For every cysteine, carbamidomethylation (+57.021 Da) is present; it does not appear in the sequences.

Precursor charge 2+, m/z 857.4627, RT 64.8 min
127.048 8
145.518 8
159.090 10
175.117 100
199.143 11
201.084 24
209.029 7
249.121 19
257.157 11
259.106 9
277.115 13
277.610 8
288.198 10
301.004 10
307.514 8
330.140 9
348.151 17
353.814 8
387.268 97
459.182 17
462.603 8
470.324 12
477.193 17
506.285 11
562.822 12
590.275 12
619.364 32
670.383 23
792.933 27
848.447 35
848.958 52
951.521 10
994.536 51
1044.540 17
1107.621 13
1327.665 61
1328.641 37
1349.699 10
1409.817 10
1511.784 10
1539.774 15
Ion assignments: 175.117 y1; 387.268 y3; 670.383 y6; 506.285 y9^2; 562.822 y10^2; 619.364 y11^2; 792.933 y14^2; 277.115 b2; 348.151 b3; 477.193 b4; 590.275 b5; 1044.540 b9; 1327.665 b12; 257.157 y2-NH3; 994.536 y9-NH3; 1107.621 y10-NH3; 259.106 b2-H2O; 330.140 b3-H2O; 459.182 b4-H2O; 249.121 a2; 848.447 precursor-H2O^2; 848.958 precursor-NH3^2; 201.084 internal AE
Sequences that fit:
- EFAELIGQRPADIVR (99%)
Modifications: none; Molecular formula: C76H124N22O23; Monoisotopic mass: 1712.9210 Da; Precursor mass error: -5.9 ppm; Bonds covered: 9 of 14; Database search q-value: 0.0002; Taxon: Nitrospira moscoviensis; Residues the ladder does not order: G7-R9, P10-D12, I13-V14

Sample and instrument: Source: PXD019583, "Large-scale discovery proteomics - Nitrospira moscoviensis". The sample was taken from Nitrospira moscoviensis. The sample: run type: fraction series; strain: M-1; genome: NZ_CP011801.1; material: cells; medium: NOB mineral salts medium with nitrite; setting: membrane bioreactor, steady state; extract: soluble protein fraction, high pH reversed-phase fractionated; fraction: high pH fraction 5. Digested with trypsin. Source instrument: Q Exactive.